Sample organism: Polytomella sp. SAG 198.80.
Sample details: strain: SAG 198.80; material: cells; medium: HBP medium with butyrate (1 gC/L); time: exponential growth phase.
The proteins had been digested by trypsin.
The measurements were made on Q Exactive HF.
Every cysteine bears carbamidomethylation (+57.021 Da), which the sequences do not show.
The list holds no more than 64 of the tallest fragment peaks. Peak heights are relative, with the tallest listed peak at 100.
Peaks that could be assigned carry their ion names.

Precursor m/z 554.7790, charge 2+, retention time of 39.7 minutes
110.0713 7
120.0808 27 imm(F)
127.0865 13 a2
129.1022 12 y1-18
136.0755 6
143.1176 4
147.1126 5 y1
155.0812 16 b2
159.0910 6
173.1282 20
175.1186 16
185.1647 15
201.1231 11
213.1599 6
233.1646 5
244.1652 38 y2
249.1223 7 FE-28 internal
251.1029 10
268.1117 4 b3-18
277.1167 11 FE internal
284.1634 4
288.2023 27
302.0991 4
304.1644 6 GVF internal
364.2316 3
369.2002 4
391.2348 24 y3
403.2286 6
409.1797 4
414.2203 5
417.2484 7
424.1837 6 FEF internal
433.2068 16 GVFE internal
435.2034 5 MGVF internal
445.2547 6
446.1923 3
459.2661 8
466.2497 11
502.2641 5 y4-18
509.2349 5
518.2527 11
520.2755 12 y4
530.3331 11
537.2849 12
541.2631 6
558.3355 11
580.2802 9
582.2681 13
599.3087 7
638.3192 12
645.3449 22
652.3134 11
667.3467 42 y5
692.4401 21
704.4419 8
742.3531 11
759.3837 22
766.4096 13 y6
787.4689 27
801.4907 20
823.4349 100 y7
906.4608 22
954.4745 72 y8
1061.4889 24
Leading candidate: GPMGVFEFPK
Probability: 0.99
Modifications: none | Molecular formula: C53H77N11O13S | Mass error: +1.0 ppm | Backbone bonds with an ion: 8 of 9 | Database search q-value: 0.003 | Stretches of unproven order: G1-P2